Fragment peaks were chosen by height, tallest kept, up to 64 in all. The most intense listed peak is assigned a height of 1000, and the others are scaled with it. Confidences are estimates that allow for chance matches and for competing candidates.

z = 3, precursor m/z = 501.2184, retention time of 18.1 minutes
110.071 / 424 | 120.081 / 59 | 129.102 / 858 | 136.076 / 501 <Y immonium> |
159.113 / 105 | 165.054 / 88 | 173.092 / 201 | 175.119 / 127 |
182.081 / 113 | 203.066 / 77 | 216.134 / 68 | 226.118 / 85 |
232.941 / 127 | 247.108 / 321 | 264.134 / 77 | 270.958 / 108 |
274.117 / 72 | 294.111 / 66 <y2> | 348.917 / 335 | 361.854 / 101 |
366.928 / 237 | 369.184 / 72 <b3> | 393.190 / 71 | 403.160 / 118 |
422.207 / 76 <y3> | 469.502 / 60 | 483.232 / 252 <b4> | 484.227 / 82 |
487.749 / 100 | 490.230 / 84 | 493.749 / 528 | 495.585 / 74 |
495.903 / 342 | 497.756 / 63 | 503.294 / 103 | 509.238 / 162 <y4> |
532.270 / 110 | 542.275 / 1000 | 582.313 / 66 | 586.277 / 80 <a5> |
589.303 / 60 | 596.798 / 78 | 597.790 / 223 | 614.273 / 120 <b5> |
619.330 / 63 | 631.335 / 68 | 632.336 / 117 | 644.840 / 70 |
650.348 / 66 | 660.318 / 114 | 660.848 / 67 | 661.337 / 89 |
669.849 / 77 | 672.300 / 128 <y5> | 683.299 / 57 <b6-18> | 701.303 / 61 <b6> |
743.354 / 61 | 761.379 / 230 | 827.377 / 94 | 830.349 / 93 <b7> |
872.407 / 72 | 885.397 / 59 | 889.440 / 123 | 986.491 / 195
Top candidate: RPDNMSEYSKQM[+15.9949] 0.99
Mods: oxidation on M12 | Molecular formula: C60H96N18O23S2 | Calculated monoisotopic mass: 1500.6337 Da | Share of listed intensity explained: 17% | Observed mass: 1500.633 Da

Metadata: Organisms in this study: Escherichia coli and Homo sapiens. Sample conditions: strain: A549; material: cells. The workflow contained no protease digestion step. Fragmentation was carried out by HCD, with Orbitrap Exploris 480 as the instrument.